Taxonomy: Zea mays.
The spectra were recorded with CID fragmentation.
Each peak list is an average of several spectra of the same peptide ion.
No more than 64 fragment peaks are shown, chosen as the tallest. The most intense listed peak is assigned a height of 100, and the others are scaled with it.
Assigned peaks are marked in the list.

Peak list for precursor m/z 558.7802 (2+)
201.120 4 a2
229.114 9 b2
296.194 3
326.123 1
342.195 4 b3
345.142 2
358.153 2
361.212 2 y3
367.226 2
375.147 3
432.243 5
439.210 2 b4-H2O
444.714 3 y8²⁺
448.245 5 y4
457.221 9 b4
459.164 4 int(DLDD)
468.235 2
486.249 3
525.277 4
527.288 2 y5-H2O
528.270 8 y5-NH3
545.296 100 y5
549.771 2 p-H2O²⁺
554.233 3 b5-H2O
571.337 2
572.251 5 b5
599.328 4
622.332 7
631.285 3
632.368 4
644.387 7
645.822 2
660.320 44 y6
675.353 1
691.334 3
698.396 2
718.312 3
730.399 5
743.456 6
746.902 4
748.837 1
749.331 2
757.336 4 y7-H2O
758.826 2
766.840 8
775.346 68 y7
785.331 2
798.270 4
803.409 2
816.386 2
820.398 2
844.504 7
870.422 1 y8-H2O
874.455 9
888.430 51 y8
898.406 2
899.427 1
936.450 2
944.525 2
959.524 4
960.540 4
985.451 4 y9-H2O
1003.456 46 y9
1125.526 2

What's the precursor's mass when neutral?
It is 1115.546 Da, since (m/z − 1.00728) × 2 gives that value.

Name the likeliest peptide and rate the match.
LDLDDPSSVR
Chance of being right: 0.99

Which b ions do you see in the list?
b2, b3, b4 and b5.

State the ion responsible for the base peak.
m/z 545.296 is assigned as y5, that is, the last 5 residues (PSSVR), charge 1+.

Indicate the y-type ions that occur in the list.
y3, y4, y5, y6, y7, y8 and y9.

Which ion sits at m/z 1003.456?
m/z 1003.456: y9, the last 9 residues (DLDDPSSVR), charge 1+.